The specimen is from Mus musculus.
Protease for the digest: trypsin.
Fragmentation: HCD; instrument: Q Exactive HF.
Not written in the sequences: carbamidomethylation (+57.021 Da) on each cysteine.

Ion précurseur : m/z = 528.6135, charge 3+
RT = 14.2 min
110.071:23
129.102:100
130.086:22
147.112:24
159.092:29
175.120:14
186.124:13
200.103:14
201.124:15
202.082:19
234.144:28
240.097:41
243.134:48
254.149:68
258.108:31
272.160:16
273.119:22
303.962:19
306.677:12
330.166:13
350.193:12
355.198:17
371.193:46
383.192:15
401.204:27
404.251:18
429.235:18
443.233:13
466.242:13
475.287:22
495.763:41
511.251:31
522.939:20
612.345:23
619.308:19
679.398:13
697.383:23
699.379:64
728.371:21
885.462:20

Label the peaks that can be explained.
y1 +K	147.112
y2 +S	234.144
y4 +GI	404.251
y5 +A	475.287
y6 +H	612.345
y6^2	306.677
y14^2	728.371
b2 +KG	186.124
b7	699.379
b7^2	350.193
b8 +W	885.462
b8^2	443.233
b12^2	619.308
y1-18	129.102
y1-17	130.086
p-17^3	522.939
immonium H	110.071
immonium W	159.092

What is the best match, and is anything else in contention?
KGKGEQAWSHAGISK, 99%

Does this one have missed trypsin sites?
The number of missed sites is 2: after K1 and K3.

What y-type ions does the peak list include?
y1, y2, y4, y5, y6 and y14.

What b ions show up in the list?
b2, b7, b8 and b12.

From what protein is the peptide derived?
Titin (Ttn, A2ASS6), residues 29291 to 29305.